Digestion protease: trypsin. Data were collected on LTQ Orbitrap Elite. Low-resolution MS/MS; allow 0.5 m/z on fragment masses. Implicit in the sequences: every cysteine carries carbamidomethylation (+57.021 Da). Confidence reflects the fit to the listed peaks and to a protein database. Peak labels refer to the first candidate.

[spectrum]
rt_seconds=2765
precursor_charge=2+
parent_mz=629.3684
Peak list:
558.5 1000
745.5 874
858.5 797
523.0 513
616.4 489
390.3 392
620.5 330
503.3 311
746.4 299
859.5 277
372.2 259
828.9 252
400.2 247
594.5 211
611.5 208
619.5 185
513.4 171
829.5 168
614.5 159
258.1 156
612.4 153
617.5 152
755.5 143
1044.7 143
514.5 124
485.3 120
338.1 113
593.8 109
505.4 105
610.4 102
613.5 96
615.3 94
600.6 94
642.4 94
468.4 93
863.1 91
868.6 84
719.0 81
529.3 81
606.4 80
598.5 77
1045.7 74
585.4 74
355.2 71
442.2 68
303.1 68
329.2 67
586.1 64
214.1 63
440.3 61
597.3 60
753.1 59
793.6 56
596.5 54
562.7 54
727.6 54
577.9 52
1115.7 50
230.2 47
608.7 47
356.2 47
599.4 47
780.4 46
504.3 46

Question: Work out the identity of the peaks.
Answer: 303.1 y2+ +KR; 390.3 y3+ +S; 503.3 y4+ +L; 616.4 y5+ +L; 745.5 y6+ +E; 858.5 y7+ +I; 1044.7 y8+ +W; 523.0 y8++; 1115.7 y9+ +A; 558.5 y9++; 214.1 b3+ +AAA; 400.2 b4+ +W; 513.4 b5+ +I; 642.4 b6+ +E; 755.5 b7+ +L; 868.6 b8+ +L; 598.5 y5-H2O+; 372.2 a4+; 485.3 y4-H2O+ or a5+; 620.5 precursor-H2O++; 504.3 y4+ iso1; 617.5 y5+ iso1; 746.4 y6+ iso1; 859.5 y7+ iso1; 1045.7 y8+ iso1

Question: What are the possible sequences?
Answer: AAAWIELLSKR (firm, 99%)